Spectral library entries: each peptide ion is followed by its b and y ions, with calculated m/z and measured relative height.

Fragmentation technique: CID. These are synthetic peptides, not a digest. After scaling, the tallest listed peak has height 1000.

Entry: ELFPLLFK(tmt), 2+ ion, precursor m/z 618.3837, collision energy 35
m=243.134;h=110 <b_2>
m=375.260;h=40 <y_4 2+>
m=376.276;h=580 <y_1>
m=390.202;h=40 <b_3>
m=423.786;h=720 <y_5 2+>
m=487.255;h=90 <b_4>
m=497.320;h=190 <y_6 2+>
m=523.344;h=560 <y_2>
m=553.862;h=60 <y_7 2+>
m=600.339;h=1000 <b_5>
m=636.428;h=140 <y_3>
m=713.423;h=220 <b_6>
m=846.565;h=420 <y_5>
m=860.492;h=250 <b_7>
m=993.633;h=20 <y_6>
m=1106.718;h=40 <y_7>

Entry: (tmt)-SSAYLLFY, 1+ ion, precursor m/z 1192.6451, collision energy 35
m=404.234;h=78 <b_2>
m=475.271;h=234 <b_3>
m=638.335;h=636 <b_4>
m=751.419;h=883 <b_5>
m=864.503;h=1000 <b_6>
m=1011.571;h=364 <b_7>

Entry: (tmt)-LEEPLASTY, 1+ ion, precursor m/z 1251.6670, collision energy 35
m=472.297;h=300 <b_2>
m=601.339;h=930 <b_3>
m=651.335;h=120 <y_6>
m=698.392;h=190 <b_4>
m=780.377;h=20 <y_7>
m=811.476;h=690 <b_5>
m=882.513;h=1000 <b_6>
m=969.545;h=570 <b_7>
m=1070.593;h=360 <b_8>

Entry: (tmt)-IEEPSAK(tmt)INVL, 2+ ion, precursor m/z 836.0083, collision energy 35
m=343.254;h=120 <b_1>
m=472.297;h=260 <b_2>
m=600.363;h=20 <y_9 2+>
m=601.339;h=420 <b_3>
m=607.363;h=170 <b_7 2+>
m=663.905;h=150 <b_8 2+>
m=664.885;h=200 <y_10 2+>
m=698.392;h=30 <b_4>
m=720.927;h=1000 <b_9 2+>
m=770.461;h=890 <b_10 2+>
m=785.424;h=30 <b_5>
m=815.555;h=50 <y_5>
m=856.461;h=40 <b_6>
m=886.592;h=30 <y_6>
m=973.624;h=20 <y_7>
m=1070.677;h=490 <y_8>
m=1199.720;h=130 <y_9>
m=1213.719;h=10 <b_7>
m=1328.762;h=140 <y_10>

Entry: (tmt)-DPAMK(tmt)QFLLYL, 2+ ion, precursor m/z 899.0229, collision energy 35
m=345.197;h=100 <b_1>
m=442.250;h=20 <b_2>
m=501.296;h=20 <b_5 2+>
m=513.287;h=10 <b_3>
m=565.326;h=60 <b_6 2+>
m=638.860;h=230 <b_7 2+>
m=644.328;h=20 <b_4>
m=695.402;h=600 <b_8 2+>
m=751.944;h=1000 <b_9 2+>
m=833.476;h=360 <b_10 2+>
m=1153.718;h=20 <y_7>
m=1276.712;h=10 <b_7>
m=1452.849;h=150 <y_10>

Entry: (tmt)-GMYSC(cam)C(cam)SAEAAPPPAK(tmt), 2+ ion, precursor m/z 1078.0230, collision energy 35
m=376.276;h=60 <y_1>
m=418.232;h=10 <b_2>
m=447.313;h=10 <y_2>
m=544.366;h=170 <y_3>
m=581.295;h=30 <b_3>
m=641.418;h=260 <y_4>
m=668.328;h=20 <b_4>
m=738.471;h=1000 <y_5>
m=809.508;h=100 <y_6>
m=828.358;h=20 <b_5>
m=880.545;h=60 <y_7>
m=988.389;h=50 <b_6>
m=1009.588;h=30 <y_8>
m=1146.458;h=60 <b_8>
m=1167.657;h=10 <y_10>
m=1275.500;h=170 <b_9>
m=1327.688;h=10 <y_11>
m=1346.538;h=290 <b_10>
m=1417.575;h=940 <b_11>
m=1487.718;h=10 <y_12>
m=1514.628;h=50 <b_12>
m=1574.750;h=10 <y_13>
m=1779.770;h=10 <b_15>

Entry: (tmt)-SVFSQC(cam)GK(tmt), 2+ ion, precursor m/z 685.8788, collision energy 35
m=317.202;h=450 <b_1>
m=361.197;h=10 <y_4 2+>
m=376.276;h=260 <y_1>
m=416.271;h=670 <b_2>
m=433.297;h=300 <y_2>
m=478.247;h=190 <y_6 2+>
m=563.339;h=610 <b_3>
m=593.328;h=580 <y_3>
m=650.371;h=400 <b_4>
m=721.386;h=230 <y_4>
m=778.430;h=280 <b_5>
m=808.418;h=940 <y_5>
m=938.460;h=160 <b_6>
m=955.487;h=1000 <y_6>
m=995.482;h=210 <b_7>
m=1054.555;h=340 <y_7>

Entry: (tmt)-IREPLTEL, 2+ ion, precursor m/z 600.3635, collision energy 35
m=343.254;h=30 <b_1>
m=362.192;h=20 <y_3>
m=363.229;h=20 <b_4 2+>
m=419.771;h=70 <b_5 2+>
m=429.240;h=40 <y_7 2+>
m=470.295;h=210 <b_6 2+>
m=499.355;h=170 <b_2>
m=534.816;h=1000 <b_7 2+>
m=572.329;h=240 <y_5>
m=628.398;h=120 <b_3>
m=701.372;h=30 <y_6>
m=838.535;h=70 <b_5>
m=857.473;h=30 <y_7>
m=939.582;h=60 <b_6>
m=1068.625;h=20 <b_7>

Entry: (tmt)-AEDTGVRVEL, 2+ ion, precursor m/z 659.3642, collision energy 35
m=301.207;h=40 <b_1>
m=430.250;h=100 <b_2>
m=479.761;h=230 <b_7 2+>
m=516.314;h=30 <y_4>
m=529.296;h=50 <b_8 2+>
m=545.277;h=1000 <b_3>
m=593.817;h=470 <b_9 2+>
m=615.382;h=10 <y_5>
m=646.325;h=40 <b_4>
m=672.404;h=30 <y_6>
m=703.346;h=110 <b_5>
m=773.452;h=910 <y_7>
m=802.414;h=80 <b_6>
m=888.479;h=90 <y_8>
m=1017.521;h=50 <y_9>

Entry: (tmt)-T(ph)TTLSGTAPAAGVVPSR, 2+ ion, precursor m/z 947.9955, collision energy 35
m=359.204;h=310 <y_3>
m=411.184;h=140 <b_1>
m=458.272;h=150 <y_4>
m=512.232;h=10 <b_2>
m=541.801;h=10 <y_12 2+>
m=557.341;h=40 <y_5>
m=613.280;h=30 <b_3>
m=614.362;h=170 <y_6>
m=685.399;h=180 <y_7>
m=726.364;h=80 <b_4>
m=742.907;h=20 <y_16 2+>
m=756.436;h=50 <y_8>
m=813.396;h=50 <b_5>
m=853.489;h=1000 <y_9>
m=870.417;h=100 <b_6>
m=924.526;h=360 <y_10>
m=971.465;h=20 <b_7>
m=1025.574;h=200 <y_11>
m=1042.502;h=150 <b_8>
m=1082.595;h=510 <y_12>
m=1169.627;h=590 <y_13>
m=1210.592;h=40 <b_10>
m=1281.629;h=80 <b_11>
m=1282.711;h=290 <y_14>
m=1383.759;h=230 <y_15>
m=1437.719;h=120 <b_13>
m=1484.807;h=490 <y_16>
m=1536.787;h=260 <b_14>
m=1720.872;h=30 <b_16>